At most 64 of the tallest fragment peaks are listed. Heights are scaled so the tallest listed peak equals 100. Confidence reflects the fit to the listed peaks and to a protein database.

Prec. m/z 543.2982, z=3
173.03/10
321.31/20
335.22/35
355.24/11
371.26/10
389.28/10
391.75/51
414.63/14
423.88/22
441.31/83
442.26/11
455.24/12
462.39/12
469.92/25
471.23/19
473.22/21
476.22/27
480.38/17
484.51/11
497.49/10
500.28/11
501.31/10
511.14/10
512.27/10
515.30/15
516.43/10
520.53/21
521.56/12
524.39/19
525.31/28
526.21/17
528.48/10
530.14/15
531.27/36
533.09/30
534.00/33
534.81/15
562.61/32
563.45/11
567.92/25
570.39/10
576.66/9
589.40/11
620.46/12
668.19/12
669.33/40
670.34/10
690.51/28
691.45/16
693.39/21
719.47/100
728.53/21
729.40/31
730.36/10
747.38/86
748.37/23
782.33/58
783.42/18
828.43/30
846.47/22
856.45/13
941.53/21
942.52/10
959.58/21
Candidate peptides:
1. TAN(deam)GQPVLVGTISIEK (85%)
2. TANGQ(deam)PVLVGTISIEK (15%)
Mods: deamidation on N3; Chemical formula: C71H122N18O25; Backbone bonds with an ion: 10 of 15; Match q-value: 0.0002; Residues whose order the peaks leave open: T1-A2, N3-Q5, I14-K16
Ions assigned, assuming the first: 173.03 b2; 335.22 b7++; 389.28 y3; 391.75 b8++; 423.88 y8++; 441.31 b9++; 469.92 b10++; 473.22 b5; 476.22 y4; 480.38 y9++; 520.53 b11++; 530.14 y10++; 567.92 b12-H2O++; 589.40 y5; 620.46 b13++; 669.33 b7; 670.34 b7 isotope; 690.51 y6; 691.45 y6 isotope; 728.53 y14++; 729.40 y7-H2O; 747.38 y7; 748.37 y7 isotope; 782.33 b8; 783.42 b8 isotope; 846.47 y8; 959.58 y9

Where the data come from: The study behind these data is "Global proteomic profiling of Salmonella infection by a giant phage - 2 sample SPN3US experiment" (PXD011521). The digestion used trypsin. The instrument used was LTQ Orbitrap Velos. Fragments were measured at unit resolution, so match them within 0.5 m/z.